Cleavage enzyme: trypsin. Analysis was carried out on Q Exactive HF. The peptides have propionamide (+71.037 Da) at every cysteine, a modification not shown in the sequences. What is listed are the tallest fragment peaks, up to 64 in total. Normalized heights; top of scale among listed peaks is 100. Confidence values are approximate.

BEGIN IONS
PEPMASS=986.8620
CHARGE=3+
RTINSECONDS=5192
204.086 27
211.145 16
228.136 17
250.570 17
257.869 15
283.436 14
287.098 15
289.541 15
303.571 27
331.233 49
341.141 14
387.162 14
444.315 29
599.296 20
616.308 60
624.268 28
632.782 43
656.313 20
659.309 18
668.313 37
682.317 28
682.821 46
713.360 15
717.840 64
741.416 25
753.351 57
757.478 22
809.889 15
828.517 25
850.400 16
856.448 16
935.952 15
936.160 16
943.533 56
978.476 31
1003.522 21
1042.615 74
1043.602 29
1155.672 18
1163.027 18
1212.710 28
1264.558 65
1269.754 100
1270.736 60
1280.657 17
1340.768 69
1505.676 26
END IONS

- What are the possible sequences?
  VAGM[+15.9949]LQSFQGNDVAAIAGGLVDAEALIALK (prob. 99%)

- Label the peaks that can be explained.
  228.136 b3, 287.098 GND internal, 331.233 y3, 444.315 y4, 599.296 b6-NH3, 616.308 b6, 757.478 y7, 828.517 y8, 850.400 b8, 943.533 y9, 978.476 b9, 1042.615 y10, 1212.710 y12, 1264.558 b12, 1269.754 y13, 1340.768 y14, 1505.676 b15

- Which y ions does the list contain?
  y3, y4, y7, y8, y9, y10, y12, y13 and y14.